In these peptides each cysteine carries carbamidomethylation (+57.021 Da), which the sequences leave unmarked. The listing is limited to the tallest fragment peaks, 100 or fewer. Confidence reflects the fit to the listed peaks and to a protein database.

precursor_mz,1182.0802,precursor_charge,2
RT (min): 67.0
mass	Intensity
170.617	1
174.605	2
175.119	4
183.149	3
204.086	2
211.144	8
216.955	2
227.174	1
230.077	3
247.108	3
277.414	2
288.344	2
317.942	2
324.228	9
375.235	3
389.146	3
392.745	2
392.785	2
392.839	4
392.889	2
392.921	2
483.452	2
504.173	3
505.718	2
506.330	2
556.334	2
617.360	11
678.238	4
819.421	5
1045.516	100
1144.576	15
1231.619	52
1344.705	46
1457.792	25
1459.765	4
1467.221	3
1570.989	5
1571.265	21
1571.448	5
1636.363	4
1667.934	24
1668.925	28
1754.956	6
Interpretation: EYNDSSPIILSVPESDEISIR
Est. probability: 0.99
Runners-up: none found
Modifications: none | Chemical formula: C102H163N25O39 | Calculated mass: 2362.1540 Da | Precursor mass error: -3.4 ppm | Matched intensity: 82% | Backbone bonds with an ion: 11 of 20 | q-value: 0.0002 | Precursor neutral mass: 2362.146 Da | Order not shown by the fragments: E1-S5, P7-I8, P13-E14, S15-D16, E17-I18, S19-I20
Assignments:
y1: 175.12
y3: 375.24
y5: 617.36
y7: 819.42
y9: 1045.52
y10: 1144.58
y11: 1231.62
y12: 1344.71
y13: 1457.79
y15: 1667.93
y16: 1754.96
b3-H2O: 389.15
b4-H2O: 504.17
b6-H2O: 678.24
internal PI-CO: 183.15
internal PI: 211.14
internal II: 227.17
internal ND: 230.08
internal PII: 324.23
y15 13C: 1668.93

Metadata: Derived from Schistosoma mansoni. Experimental condition: material: esophageal fragment; time: adult, 45 days after mouse infection. Proteins were cut into peptides with trypsin.